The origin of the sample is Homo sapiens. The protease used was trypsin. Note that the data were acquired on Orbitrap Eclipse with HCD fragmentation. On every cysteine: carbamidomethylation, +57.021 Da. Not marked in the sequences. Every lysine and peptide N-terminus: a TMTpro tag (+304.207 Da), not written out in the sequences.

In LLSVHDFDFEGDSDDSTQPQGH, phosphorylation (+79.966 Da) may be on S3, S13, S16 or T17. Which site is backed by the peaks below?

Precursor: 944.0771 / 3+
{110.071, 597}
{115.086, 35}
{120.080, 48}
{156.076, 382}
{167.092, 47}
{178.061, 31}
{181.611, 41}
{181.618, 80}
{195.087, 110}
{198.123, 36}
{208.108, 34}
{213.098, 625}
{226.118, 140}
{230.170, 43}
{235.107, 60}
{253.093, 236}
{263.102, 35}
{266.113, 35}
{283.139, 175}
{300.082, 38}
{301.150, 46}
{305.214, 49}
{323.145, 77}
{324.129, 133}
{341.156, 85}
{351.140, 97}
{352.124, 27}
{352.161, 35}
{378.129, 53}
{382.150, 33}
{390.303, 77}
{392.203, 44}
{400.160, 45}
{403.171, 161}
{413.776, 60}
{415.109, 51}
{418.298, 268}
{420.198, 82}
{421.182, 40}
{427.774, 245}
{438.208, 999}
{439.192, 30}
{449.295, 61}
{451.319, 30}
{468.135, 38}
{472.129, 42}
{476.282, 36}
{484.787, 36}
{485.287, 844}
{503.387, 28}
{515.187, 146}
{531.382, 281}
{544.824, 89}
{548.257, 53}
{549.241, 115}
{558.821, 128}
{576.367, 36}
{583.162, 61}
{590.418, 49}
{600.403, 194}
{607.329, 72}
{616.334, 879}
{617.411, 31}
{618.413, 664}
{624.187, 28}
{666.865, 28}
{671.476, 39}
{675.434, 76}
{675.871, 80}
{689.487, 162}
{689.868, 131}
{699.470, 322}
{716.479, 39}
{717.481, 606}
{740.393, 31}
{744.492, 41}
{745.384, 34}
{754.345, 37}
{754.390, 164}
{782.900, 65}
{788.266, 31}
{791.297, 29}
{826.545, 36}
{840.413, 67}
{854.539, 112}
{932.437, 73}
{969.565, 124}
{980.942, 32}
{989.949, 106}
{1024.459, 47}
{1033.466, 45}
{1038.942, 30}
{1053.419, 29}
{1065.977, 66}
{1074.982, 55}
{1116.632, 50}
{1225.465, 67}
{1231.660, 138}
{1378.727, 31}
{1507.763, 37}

The fragment evidence, y7 at 754.345 and b15^2+ at 1038.942, agrees with S13 but not with S16. A fit to y7 at 754.345 and b15^2+ at 1038.942 is obtained with S13 and not with T17. The site that agrees with b6^2+ at 485.287, b8^2+ at 616.334 and b3 at 618.413 is S13 and not S3. The site is S13, and the peptide is written LLSVHDFDFEGDS(ph)DDSTQPQGH.

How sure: very high, 99%
Identified fragments: 110.071 -> imm(H), 120.080 -> imm(F), 156.076 -> y1, 195.087 -> y2-H2O, 198.123 -> QP-CO internal, 213.098 -> y2, 226.118 -> QP internal, 235.107 -> DF-CO internal, 253.093 -> HD internal, 263.102 -> DF internal, 283.139 -> PQG internal, 305.214 -> tag ion, 323.145 -> y3-H2O, 324.129 -> y3-NH3, 341.156 -> y3, 352.161 -> VHD internal, 378.129 -> DFD internal, 390.303 -> a1, 400.160 -> HDF internal, 418.298 -> b1, 420.198 -> y4-H2O, 421.182 -> y4-NH3, 427.774 -> b5^2+, 438.208 -> y4, 439.192 -> SVHD internal, 476.282 -> b6-H2O^2+, 485.287 -> b6^2+, 503.387 -> a2, 515.187 -> HDFD internal, 531.382 -> b2, 549.241 -> y5-NH3, 558.821 -> b7^2+, 590.418 -> a3, 600.403 -> b3-H2O, 607.329 -> b8-H2O^2+, 616.334 -> b8^2+, 618.413 -> b3, 689.487 -> a4, 689.868 -> b9^2+, 699.470 -> b4-H2O, 717.481 -> b4, 745.384 -> b10-H2O^2+, 754.345 -> y7, 754.390 -> b10^2+, 782.900 -> b11^2+, 826.545 -> a5, 840.413 -> b12^2+, 854.539 -> b5, 932.437 -> b14-H3PO4^2+, 969.565 -> b6, 989.949 -> b15-H3PO4^2+, 1033.466 -> b16-H3PO4^2+, 1038.942 -> b15^2+, 1053.419 -> y10-H3PO4, 1116.632 -> b7, 1225.465 -> y12-H3PO4, 1231.660 -> b8, 1378.727 -> b9, 1507.763 -> b10